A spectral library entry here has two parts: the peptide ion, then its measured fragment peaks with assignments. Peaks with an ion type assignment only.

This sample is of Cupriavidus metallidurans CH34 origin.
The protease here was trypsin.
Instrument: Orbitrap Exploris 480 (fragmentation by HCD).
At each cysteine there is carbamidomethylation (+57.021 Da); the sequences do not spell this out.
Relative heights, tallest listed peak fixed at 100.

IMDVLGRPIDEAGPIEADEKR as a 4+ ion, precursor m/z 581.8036
(175.119, 60) <y1>
(217.137, 100) <a2>
(245.131, 28) <b2>
(303.214, 30) <y2>
(346.141, 21) <MDV internal>
(360.158, 28) <b3>
(432.257, 27) <y3>
(507.767, 18) <y9^2+>
(547.282, 22) <y4>
(618.321, 73) <y5>
(747.364, 99) <y6>
(933.489, 29) <y17^2+>
(933.987, 40) <y17^2+ isotope>
(957.505, 35) <y8>
(1014.522, 22) <y9>
Confidence in the match: 0.99

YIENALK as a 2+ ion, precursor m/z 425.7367
(102.055, 2) <imm. E>
(129.102, 16) <y1-18>
(130.086, 6) <y1-17>
(136.075, 100) <imm. Y>
(147.113, 11) <y1>
(157.133, 4) <AL-28 internal>
(158.093, 1) <NA-28 internal>
(185.129, 2) <AL internal>
(186.087, 2) <NA internal>
(226.082, 2) <EN-18 internal>
(243.133, 2) <IE internal>
(244.093, 4) <EN internal>
(249.159, 32) <a2>
(260.196, 8) <y2>
(277.154, 2) <b2>
(297.119, 8) <ENA-18 internal>
(299.171, 2) <NAL internal>
(315.129, 15) <ENA internal>
(331.234, 5) <y3>
(357.177, 3) <IEN internal>
(445.275, 6) <y4>
(556.309, 7) <y5-18>
(574.319, 21) <y5>
(687.404, 13) <y6>
Confidence in the match: 0.99

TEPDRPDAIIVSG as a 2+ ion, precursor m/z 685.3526
(159.113, 10) <VS-28 internal>
(163.071, 60) <y2>
(185.165, 11) <IV-28 internal>
(187.108, 27) <VS internal>
(203.102, 42) <a2>
(213.160, 11) <IV internal>
(231.097, 33) <b2>
(262.140, 12) <y3>
(300.155, 19) <a3>
(441.700, 8) <b8^2+>
(498.242, 11) <b9^2+>
(581.265, 7) <b5-18>
(652.304, 16) <PDRPDA internal>
(811.350, 19) <b7>
(882.395, 42) <b8>
(967.482, 24) <a9>
(995.477, 100) <b9>
(1080.567, 35) <a10>
(1108.559, 70) <b10>
(1139.597, 21) <y11>
(1207.625, 10) <b11>
Confidence in the match: 0.99

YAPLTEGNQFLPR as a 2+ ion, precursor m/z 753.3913
(169.097, 4) <AP internal>
(175.119, 11) <y1>
(183.149, 73) <PL-28 internal>
(187.144, 2) <LT-28 internal>
(197.128, 6) <LT-18 internal>
(207.113, 22) <a2>
(211.144, 35) <PL internal>
(215.139, 5) <LT internal>
(235.107, 11) <b2>
(255.146, 9) <y2-17>
(272.171, 35) <y2>
(312.191, 12) <PLT internal>
(332.161, 4) <b3>
(385.255, 10) <y3>
(441.233, 5) <PLTE internal>
(532.327, 11) <y4>
(578.814, 2) <y10-18^2+>
(612.299, 3) <PLTEGN internal>
(627.334, 15) <y11-18^2+>
(636.341, 12) <y11^2+>
(660.379, 9) <y5>
(774.423, 7) <y6>
(831.446, 46) <y7>
(942.484, 3) <y8-18>
(960.489, 41) <y8>
(1043.523, 6) <y9-18>
(1044.512, 5) <y9-17>
(1061.535, 100) <y9>
(1157.592, 2) <y10-17>
(1174.620, 32) <y10>
(1271.674, 26) <y11>
Confidence in the match: 0.99